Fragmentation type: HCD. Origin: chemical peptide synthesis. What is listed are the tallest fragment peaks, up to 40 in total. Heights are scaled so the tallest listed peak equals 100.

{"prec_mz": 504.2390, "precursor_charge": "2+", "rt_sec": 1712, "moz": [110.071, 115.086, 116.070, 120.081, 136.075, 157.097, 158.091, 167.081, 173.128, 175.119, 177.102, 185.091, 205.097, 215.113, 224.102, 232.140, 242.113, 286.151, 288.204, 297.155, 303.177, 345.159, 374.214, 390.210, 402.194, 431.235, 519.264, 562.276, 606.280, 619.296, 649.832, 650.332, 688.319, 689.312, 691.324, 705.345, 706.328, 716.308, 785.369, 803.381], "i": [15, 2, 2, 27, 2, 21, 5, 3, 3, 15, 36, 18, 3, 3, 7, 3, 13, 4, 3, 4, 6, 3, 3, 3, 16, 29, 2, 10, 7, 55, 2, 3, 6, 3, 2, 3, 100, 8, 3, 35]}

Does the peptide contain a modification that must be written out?
No, none.

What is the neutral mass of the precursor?
Evaluating 2 × (m/z − 1.00728) gives 1006.463 Da.

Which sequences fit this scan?
GFPSGMGAAGR
Match confidence: 0.99
Competing matches: none close

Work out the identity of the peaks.
120.081 is immonium F | 157.097 is int(PS-CO) | 158.091 is y1-NH3 | 167.081 is int(PS-H2O) | 175.119 is y1 | 177.102 is a2 | 185.091 is int(PS) | 205.097 is b2 | 215.113 is y2-NH3 | 224.102 is int(PSG-H2O) | 232.140 is y2 | 242.113 is int(PSG) | 286.151 is y3-NH3 | 303.177 is y3 | 374.214 is y4 | 402.194 is y9++ | 431.235 is y5 | 562.276 is y6 | 619.296 is y7 | 688.319 is y8-H2O | 706.328 is y8 | 785.369 is y9-H2O | 803.381 is y9

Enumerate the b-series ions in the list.
b2.

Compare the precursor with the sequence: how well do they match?
Computed m/z 504.2400, giving -2.0 ppm error.

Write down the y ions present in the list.
y1, y2, y3, y4, y5, y6, y7, y8 and y9.

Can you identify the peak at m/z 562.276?
Peak at m/z 562.276, assigned y6: the last 6 residues (MGAAGR), charge 1+.